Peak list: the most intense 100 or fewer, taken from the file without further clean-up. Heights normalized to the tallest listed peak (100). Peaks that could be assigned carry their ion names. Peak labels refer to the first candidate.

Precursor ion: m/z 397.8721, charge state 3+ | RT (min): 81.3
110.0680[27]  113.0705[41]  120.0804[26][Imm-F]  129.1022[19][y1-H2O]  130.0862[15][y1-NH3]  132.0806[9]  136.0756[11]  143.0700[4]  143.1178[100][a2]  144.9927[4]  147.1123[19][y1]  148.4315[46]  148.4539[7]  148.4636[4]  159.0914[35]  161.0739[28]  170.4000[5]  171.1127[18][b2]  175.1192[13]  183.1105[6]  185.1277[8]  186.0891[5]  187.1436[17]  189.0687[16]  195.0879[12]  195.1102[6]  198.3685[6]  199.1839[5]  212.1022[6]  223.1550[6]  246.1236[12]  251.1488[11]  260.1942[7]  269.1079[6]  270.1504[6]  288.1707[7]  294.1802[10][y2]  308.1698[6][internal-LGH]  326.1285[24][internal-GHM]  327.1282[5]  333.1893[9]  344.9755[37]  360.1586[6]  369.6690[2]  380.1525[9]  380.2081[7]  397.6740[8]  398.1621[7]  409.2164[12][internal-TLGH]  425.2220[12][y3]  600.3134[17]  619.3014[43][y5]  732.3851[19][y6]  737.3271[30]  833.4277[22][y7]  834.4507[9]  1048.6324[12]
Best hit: GLGMTLGHMFK (0.99)
Monoisotopic mass: 1190.5940 Da
Precursor mass error: +0.4 ppm
Explained intensity: 39%
Bond coverage: 7 of 10
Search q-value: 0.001
Protein: 4Fe-4S ferredoxin-type domain-containing protein (g.20468, A0A1B6GXA0)
Protein positions: 72-82
Stretches of unproven order: G1-L2, G3-M4, G7-H8

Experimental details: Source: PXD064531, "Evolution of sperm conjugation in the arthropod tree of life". Experimental condition: organism: Cuerna striata; material: spermatostyles (pooled from several males); extract: SDS-PAGE gel slice, in-gel tryptic digest; fraction: gel slice 2. The peptides result from digestion with trypsin. The instrument used was Orbitrap Fusion Lumos.